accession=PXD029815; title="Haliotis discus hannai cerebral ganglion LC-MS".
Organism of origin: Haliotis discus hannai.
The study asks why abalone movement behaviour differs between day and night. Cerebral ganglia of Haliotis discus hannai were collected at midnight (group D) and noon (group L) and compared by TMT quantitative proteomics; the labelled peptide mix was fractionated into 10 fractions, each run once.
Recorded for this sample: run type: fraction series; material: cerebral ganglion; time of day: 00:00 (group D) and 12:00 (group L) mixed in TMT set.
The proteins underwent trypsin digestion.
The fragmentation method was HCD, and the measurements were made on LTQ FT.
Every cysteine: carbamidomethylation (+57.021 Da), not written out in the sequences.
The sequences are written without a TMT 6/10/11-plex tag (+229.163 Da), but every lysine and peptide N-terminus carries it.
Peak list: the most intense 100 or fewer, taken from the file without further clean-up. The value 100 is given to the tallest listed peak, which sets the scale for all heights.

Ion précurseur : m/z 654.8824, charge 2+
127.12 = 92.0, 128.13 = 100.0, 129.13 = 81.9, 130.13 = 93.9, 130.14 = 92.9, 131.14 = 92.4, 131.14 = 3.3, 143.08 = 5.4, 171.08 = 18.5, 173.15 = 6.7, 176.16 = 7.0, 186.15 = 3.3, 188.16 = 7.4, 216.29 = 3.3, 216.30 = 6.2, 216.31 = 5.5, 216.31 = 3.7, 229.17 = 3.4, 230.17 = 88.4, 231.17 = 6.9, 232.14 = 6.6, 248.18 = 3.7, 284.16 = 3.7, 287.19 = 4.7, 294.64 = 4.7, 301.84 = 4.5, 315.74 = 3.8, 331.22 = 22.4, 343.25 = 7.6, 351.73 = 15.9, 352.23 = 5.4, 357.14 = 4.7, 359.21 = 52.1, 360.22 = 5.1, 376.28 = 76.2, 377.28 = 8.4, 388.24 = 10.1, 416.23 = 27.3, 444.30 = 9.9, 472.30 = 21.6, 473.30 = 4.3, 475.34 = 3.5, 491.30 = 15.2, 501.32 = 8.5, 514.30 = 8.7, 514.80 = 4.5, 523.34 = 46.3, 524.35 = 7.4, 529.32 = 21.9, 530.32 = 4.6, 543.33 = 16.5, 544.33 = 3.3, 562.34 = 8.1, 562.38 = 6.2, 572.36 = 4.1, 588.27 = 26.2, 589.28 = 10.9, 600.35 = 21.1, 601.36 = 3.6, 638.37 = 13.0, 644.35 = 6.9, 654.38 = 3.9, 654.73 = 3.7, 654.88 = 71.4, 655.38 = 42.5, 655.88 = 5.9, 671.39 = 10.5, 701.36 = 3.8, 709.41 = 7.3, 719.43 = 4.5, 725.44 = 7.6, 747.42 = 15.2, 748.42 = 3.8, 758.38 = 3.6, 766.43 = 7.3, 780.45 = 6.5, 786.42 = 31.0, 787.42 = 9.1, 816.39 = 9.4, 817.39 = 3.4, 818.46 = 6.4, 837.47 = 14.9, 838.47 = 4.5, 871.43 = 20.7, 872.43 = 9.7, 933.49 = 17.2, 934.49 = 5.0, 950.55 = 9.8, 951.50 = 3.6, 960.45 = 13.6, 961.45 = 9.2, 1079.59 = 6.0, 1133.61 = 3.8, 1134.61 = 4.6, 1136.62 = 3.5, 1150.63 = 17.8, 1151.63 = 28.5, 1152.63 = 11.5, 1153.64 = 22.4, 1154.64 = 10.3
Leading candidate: GEIAFAN[+0.9840]K
Confidence: 99%
Alternative assignments: -
Calculated mass: 1307.7491 Da; Precursor error: +0.9 ppm; Protein: Hemocyanin type 1 (A0A7R6RYX0); Position in protein: 143-150; Measured neutral mass: 1307.750 Da
Labelled peaks: 127.12 is reporter ion | 128.13 is reporter ion | 129.13 is reporter ion | 130.13 is reporter ion | 130.14 is reporter ion | 131.14 is reporter ion | 131.14 is reporter ion | 230.17 is intact tag | 231.17 is intact tag M+1 | 287.19 is b1 | 376.28 is y1 | 377.28 is y1 M+1 | 388.24 is a2 | 416.23 is b2 | 491.30 is y2 | 501.32 is a3 | 529.32 is b3 | 530.32 is b3 M+1 | 562.34 is y3 | 572.36 is a4 | 600.35 is b4 | 601.36 is b4 M+1 | 654.88 is parent^2 | 655.38 is parent^2 M+1 | 655.88 is parent^2 M+2 | 709.41 is y4 | 719.43 is a5 | 747.42 is b5 | 748.42 is b5 M+1 | 780.45 is y5 | 818.46 is b6 | 933.49 is b7 | 934.49 is b7 M+1